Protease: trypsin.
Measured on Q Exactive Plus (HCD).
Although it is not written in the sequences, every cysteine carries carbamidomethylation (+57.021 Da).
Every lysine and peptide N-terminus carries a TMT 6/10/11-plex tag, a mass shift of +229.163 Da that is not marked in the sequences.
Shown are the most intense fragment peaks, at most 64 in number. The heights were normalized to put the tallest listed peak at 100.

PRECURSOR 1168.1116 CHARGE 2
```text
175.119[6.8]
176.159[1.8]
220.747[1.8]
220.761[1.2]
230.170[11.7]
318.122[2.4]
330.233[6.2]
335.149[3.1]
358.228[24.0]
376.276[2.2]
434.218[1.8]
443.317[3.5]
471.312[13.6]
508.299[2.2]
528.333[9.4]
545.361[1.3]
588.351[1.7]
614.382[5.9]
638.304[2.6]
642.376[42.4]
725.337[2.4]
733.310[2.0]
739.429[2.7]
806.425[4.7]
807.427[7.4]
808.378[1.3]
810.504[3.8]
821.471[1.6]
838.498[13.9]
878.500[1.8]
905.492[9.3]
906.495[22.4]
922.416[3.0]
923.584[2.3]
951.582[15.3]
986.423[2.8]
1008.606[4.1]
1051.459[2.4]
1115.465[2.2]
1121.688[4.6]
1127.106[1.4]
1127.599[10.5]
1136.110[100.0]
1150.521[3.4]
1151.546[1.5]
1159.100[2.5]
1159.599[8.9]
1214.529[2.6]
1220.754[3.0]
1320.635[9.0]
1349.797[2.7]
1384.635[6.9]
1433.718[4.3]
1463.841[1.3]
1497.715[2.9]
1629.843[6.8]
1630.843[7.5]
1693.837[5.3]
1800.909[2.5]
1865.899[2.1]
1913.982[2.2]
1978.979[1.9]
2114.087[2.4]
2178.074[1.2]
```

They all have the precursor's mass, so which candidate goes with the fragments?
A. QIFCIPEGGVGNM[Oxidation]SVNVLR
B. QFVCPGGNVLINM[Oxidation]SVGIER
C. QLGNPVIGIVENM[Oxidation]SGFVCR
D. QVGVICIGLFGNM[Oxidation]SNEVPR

C

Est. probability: 99%
Fragment ions:
* 175.119 = y1
* 230.170 = cleaved tag
* 318.122 = y2-NH3
* 330.233 = a1
* 335.149 = y2
* 358.228 = b1
* 434.218 = y3
* 443.317 = a2
* 471.312 = b2
* 528.333 = b3
* 614.382 = a4
* 638.304 = y5
* 642.376 = b4
* 725.337 = y6
* 739.429 = b5
* 808.378 = y7-CH4SO
* 810.504 = a6
* 821.471 = b6-NH3
* 838.498 = b6
* 922.416 = y8-CH4SO
* 923.584 = a7
* 951.582 = b7
* 986.423 = y8
* 1008.606 = b8
* 1051.459 = y9-CH4SO
* 1115.465 = y9
* 1121.688 = b9
* 1136.110 = p-CH4SO²⁺
* 1159.100 = p-H2O²⁺
* 1159.599 = p-NH3²⁺
* 1214.529 = y10
* 1220.754 = b10
* 1320.635 = y12-CH4SO
* 1349.797 = b11
* 1384.635 = y12
* 1433.718 = y13-CH4SO
* 1463.841 = b12
* 1497.715 = y13
* 1629.843 = y15-CH4SO
* 1630.843 = y15-CH4SO iso1
* 1693.837 = y15
* 1800.909 = y17-CH4SO
* 1913.982 = y18-CH4SO